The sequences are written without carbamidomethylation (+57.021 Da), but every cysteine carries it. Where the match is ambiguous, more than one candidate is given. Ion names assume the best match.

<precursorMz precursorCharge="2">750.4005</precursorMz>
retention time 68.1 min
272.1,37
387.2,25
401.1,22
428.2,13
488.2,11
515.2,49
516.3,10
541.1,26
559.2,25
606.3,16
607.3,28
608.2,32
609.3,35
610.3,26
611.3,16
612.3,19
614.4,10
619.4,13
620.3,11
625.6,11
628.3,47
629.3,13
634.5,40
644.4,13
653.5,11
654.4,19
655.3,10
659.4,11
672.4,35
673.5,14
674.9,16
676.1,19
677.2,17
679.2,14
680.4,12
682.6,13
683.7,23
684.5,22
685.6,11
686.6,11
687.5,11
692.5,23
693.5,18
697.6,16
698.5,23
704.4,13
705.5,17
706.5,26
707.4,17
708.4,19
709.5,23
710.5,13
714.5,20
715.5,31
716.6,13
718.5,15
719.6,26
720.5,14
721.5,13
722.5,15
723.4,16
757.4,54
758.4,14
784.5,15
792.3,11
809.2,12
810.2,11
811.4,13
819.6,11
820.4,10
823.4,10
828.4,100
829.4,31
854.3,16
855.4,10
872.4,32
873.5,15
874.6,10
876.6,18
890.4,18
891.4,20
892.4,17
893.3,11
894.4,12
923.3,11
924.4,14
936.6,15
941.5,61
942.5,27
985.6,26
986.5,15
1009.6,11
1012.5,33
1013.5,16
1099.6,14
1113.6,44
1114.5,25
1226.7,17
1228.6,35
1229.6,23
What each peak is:
ion	m/z
y2	272.1
y3	401.1
y4	515.2
y5	628.3
y6	757.4
y7	828.4
y8	941.5
y9	1012.5
y10	1113.6
y11	1226.7
b3	387.2
b4	488.2
b5	559.2
b6	672.4
b8	872.4
b9	985.6
b10	1099.6
b11	1228.6
y7-NH3	811.4
y8-NH3	924.4
y4 isotope	516.3
y5 isotope	629.3
b6 isotope	673.5
y6 isotope	758.4
y7 isotope	829.4
b8 isotope	873.5
y8 isotope	942.5
b9 isotope	986.5
y9 isotope	1013.5
y10 isotope	1114.5
b11 isotope	1229.6
Top candidate: CLITALAELNEPR
Certainty: 0.99
Formula: C64H110N18O21S
Theoretical neutral mass: 1498.7814 Da
Intensity explained: 44%
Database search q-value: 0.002
Neutral mass: 1498.786 Da
Termini: one end was not made by the enzyme
Order not shown by the fragments: C1-L2, P12-R13

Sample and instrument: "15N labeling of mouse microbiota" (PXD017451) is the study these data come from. Experimental condition: organism: Mus musculus gut microbiota; material: stool; treatment: 15N-labelled diet; mixture: labelled sample plus unlabelled day 0 reference. enzyme=trypsin. Which instrument and fragmentation? LTQ Orbitrap Elite and CID. Low-resolution MS/MS; allow 0.5 m/z on fragment masses.